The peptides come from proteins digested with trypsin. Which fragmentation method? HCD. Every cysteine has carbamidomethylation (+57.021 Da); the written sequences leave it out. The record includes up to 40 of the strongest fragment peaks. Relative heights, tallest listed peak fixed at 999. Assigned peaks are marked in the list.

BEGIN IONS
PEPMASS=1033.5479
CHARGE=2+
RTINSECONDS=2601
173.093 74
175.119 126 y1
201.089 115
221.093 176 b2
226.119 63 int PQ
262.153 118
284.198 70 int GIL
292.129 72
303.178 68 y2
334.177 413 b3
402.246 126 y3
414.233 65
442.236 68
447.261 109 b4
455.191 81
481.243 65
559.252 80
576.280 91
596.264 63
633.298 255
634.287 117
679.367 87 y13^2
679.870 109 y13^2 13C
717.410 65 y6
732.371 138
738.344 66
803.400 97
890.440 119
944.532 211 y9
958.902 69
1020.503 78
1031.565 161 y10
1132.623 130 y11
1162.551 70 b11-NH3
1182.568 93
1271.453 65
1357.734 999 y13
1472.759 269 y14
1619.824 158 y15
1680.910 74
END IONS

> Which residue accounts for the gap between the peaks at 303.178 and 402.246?
The interval measures 99.068 and matches valine (V), residue mass 99.068.

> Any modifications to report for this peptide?
No, none.

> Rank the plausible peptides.
#1 YGILFDPQTSGGLMAIVQR (prob. 0.99)